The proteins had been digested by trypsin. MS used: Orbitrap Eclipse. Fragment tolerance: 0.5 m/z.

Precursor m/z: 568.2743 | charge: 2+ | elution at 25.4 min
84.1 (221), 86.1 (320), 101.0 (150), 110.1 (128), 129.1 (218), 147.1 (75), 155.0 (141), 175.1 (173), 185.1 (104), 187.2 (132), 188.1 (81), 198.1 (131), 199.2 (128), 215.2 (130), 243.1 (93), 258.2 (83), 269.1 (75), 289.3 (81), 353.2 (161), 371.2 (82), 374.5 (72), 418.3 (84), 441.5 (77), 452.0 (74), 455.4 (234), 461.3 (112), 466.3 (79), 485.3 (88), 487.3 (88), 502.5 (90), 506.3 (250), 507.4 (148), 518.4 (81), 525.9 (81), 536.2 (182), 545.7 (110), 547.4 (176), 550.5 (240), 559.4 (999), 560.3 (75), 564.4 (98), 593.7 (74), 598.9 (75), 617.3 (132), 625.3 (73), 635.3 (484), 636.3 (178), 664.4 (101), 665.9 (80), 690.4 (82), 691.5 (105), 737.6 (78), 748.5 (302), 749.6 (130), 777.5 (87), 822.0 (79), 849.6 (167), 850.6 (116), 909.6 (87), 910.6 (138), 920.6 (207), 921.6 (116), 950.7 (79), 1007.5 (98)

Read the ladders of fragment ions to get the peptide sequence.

Precursor neutral mass is 1134.534 Da (m/z 568.2743, charge state 2+).

Reading the y ions from the C-terminus, with water plus a proton (19.018) as the start:
y1 175.1: +156.1 = R
y 506.3: +331.2 = a gap, not read here
y 635.3: +129.0 = E
y 748.5: +113.2 = L/I
y 849.6: +101.1 = T
y 920.6: +71.0 = A
y 1007.5: +86.9 = S
Beyond the last y ion, up to the whole peptide (MH+): 128.0 = K/Q

Putting the steps together: (K/Q)SATLE[331.2 Da]R. This is not a full sequence. Read L as L or I.

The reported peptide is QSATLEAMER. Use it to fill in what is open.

331.2: AME, 331.120 by calculation
Whole peptide: calculated 1134.534 Da, measured 1134.534.

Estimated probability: 99%
Assigned peaks: 86.1: imm L/I | 175.1: y(1) | 198.1: b(2)-H2O | 269.1: b(3)-H2O | 371.2: b(4)-NH3 | 418.3: y(3)-NH3 | 452.0: y(8)-H2O^2+ | 506.3: y(4) | 559.4: parent-H2O^2+ | 617.3: y(5)-H2O | 635.3: y(5) | 636.3: y(5) iso1 | 748.5: y(6) | 749.6: y(6) iso1 | 849.6: y(7) | 850.6: y(7) iso1 | 920.6: y(8) | 921.6: y(8) iso1 | 1007.5: y(9)